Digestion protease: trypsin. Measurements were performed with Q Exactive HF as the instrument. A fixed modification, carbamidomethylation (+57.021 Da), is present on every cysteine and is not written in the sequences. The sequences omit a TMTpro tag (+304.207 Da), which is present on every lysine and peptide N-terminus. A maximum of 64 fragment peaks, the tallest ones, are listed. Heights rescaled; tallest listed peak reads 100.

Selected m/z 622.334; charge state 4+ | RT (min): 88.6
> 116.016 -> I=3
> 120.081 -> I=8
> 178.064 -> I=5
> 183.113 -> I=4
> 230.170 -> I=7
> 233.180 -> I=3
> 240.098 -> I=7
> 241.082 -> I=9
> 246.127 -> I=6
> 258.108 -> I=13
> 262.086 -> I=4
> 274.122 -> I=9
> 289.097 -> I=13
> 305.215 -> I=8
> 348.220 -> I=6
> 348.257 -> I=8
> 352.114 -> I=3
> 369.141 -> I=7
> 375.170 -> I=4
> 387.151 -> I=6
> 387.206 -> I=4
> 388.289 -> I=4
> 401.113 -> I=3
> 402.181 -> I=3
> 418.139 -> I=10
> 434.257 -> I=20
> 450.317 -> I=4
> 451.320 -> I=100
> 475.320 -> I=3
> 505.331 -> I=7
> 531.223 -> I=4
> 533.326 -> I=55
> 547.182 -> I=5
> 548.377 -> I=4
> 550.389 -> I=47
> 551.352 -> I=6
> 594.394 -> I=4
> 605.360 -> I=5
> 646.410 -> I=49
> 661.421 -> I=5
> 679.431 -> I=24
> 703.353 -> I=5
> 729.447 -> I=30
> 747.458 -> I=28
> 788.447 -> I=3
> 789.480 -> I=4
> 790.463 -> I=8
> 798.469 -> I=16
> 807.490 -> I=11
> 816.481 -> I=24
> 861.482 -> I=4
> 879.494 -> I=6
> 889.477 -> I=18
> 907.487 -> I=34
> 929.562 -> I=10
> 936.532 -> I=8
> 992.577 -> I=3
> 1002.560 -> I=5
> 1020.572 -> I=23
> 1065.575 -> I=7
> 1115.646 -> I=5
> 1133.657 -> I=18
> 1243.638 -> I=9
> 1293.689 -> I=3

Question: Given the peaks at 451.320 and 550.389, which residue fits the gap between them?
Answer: Spacing 99.069 -> valine (V), residue mass 99.068.

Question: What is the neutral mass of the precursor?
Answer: First m/z − 1.00728, then × 4: 2485.307 Da.

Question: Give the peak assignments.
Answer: y1 +K (451.320), y2 +V (550.389), y3 +E (679.431), y4 +Q (807.490), y5 +E (936.532), y6 +E (1065.575), b1 +E (434.257), b2 +V (533.326), b3 +L (646.410), b4 +T (747.458), b5 +C (907.487), b6 +I (1020.572), b7 +L (1133.657), b8 +C (1293.689), y3-H2O (661.421), y4-H2O (789.480), y4-NH3 (790.463), b4-H2O (729.447), b5-H2O (889.477), b6-H2O (1002.560), b7-H2O (1115.646), a2 (505.331), a5 (879.494), a6 (992.577), int QE-H2O (240.098), int CI-CO (246.127), int QE (258.108), int TC (262.086), int CI (274.122), int CQ (289.097), int QEE-H2O (369.141), int LTC (375.170), int QEE (387.151), int CIL (387.206), int LCQ (402.181), int CQE (418.139), int LCQE (531.223), int CQEE (547.182), whole tag (305.215)

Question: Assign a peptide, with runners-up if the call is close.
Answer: EVLTCILCQEEQEVK
ID confidence: 99%
Could also be: none

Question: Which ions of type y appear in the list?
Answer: y1, y2, y3, y4, y5 and y6.

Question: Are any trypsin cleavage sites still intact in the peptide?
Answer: Missed sites: 0.